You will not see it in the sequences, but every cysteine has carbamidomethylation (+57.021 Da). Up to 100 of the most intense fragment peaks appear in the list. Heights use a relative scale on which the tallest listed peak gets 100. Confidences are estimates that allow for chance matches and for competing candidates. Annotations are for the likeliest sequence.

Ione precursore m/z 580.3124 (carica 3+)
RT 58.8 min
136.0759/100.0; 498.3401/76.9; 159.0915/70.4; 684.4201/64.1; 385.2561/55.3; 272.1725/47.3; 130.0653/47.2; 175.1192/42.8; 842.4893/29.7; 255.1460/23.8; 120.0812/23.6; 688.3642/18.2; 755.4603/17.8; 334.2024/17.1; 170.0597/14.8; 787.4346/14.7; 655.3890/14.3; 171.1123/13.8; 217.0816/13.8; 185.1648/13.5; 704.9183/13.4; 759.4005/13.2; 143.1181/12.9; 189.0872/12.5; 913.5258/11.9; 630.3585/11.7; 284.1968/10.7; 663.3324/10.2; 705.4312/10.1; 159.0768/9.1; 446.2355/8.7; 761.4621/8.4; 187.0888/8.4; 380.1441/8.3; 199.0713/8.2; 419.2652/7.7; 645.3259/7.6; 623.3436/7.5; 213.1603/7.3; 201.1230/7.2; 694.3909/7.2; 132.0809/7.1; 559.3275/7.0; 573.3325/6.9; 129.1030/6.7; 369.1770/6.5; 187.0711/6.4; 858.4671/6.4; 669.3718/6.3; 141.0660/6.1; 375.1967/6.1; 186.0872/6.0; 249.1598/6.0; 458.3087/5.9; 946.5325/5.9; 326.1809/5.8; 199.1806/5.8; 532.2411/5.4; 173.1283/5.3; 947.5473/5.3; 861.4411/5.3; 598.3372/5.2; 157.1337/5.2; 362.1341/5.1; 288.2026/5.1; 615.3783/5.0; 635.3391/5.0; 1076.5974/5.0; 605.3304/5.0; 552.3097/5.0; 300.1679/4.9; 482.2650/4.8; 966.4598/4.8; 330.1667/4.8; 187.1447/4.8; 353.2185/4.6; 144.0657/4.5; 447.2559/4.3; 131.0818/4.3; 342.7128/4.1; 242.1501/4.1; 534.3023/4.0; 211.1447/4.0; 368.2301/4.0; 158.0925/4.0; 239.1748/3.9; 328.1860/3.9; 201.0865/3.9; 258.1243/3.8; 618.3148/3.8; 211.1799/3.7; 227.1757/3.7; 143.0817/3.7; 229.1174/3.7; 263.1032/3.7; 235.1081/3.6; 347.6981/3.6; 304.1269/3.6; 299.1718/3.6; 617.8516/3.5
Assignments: 175.1192 -> y1 +R, 272.1725 -> y2 +P, 385.2561 -> y3 +L, 498.3401 -> y4 +L, 684.4201 -> y5 +W, 342.7128 -> y5²⁺, 755.4603 -> y6 +A, 842.4893 -> y7 +S, 913.5258 -> y8 +A, 1076.5974 -> y9 +Y, 171.1123 -> b2 +LG, 284.1968 -> b3 +L, 447.2559 -> b4 +Y, 663.3324 -> b6 +SE, 158.0925 -> y1-NH3, 255.1460 -> y2-NH3, 368.2301 -> y3-NH3, 334.2024 -> y5-NH3²⁺, 645.3259 -> b6-H2O, 966.4598 -> b9-H2O, 143.1181 -> a2, 419.2652 -> a4, 635.3391 -> a6, 131.0818 -> internal-AS-CO, 141.0660 -> internal-AS-H2O, 159.0768 -> internal-AS, 189.0872 -> internal-SE-CO, 199.0713 -> internal-SE-H2O, 199.1806 -> internal-LL-CO, 211.1447 -> internal-LP, 217.0816 -> internal-SE, 227.1757 -> internal-LL, 235.1081 -> internal-YA, 258.1243 -> internal-AW, 362.1341 -> internal-YSE-H2O, 380.1441 -> internal-YSE, 136.0759 -> immonium Y, 159.0915 -> immonium W
Candidates:
1. LGLYSEYASAWLLPR, very high
Elemental formula: C83H123N19O22; Error: +3.7 ppm; Share of listed intensity explained: 61%; Cleavages seen: 12 of 14; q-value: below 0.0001; Source protein: Acyl-CoA hydratase (FRAAL0884, Q0RSB3); Measured neutral mass: 1737.915 Da

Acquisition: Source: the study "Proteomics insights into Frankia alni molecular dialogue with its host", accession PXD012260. Sample origin: Frankia alni ACN14a. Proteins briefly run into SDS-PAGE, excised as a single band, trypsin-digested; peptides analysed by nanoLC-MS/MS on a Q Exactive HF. Sample conditions: strain: ACN14a. Proteolysis was carried out with trypsin.